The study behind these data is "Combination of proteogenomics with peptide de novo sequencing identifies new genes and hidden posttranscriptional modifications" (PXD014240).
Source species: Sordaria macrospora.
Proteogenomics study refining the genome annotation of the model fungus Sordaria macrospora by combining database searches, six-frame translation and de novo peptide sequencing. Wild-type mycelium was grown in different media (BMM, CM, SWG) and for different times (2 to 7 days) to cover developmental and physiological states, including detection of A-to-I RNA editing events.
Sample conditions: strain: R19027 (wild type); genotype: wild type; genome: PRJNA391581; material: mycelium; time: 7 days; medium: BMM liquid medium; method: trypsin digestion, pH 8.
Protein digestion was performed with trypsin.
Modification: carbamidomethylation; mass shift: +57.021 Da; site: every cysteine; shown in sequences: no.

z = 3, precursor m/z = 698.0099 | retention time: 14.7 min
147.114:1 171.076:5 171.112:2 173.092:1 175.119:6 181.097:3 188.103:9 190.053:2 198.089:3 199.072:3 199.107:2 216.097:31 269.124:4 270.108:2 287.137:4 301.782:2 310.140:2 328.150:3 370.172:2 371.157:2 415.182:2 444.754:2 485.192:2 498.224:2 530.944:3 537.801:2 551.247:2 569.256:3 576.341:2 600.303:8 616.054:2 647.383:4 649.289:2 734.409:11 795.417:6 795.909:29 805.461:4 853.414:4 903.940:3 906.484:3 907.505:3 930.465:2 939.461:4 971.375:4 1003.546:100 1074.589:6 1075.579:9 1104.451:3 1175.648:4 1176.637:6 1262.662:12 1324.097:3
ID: NTATDPTESTAPTASATATKR
Chance of being right: 0.99
PTMs: none
Calculated monoisotopic mass: 2091.0080 Da
Precursor mass error: -0.1 ppm
Matched intensity: 71%
Backbone bonds with an ion: 13 of 20
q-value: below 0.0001
From protein: 3'-5' exonuclease domain-containing protein (SMACR_02615, A0A8S9A3N0)
Protein positions: 487-507
Stretches of unproven order: N1-T2, T4-D5, P6-E8, T17-K20
Fragment annotation: 175.119 y1; 576.341 y5; 647.383 y6; 734.409 y7; 805.461 y8; 906.484 y9; 1003.546 y10; 1074.589 y11; 537.801 y11^2; 1175.648 y12; 1262.662 y13; 795.417 y16^2; 216.097 b2; 287.137 b3; 444.754 y9-H2O^2; 930.465 y19-NH3^2; 198.089 b2-H2O; 199.072 b2-NH3; 269.124 b3-H2O; 270.108 b3-NH3; 370.172 b4-H2O; 371.157 b4-NH3; 485.192 b5-H2O; 188.103 a2; 171.112 int PT-CO; 173.092 int TA; 181.097 int PT-H2O; 199.107 int PT; 310.140 int PTE-H2O; 328.150 int PTE; 415.182 int TDPT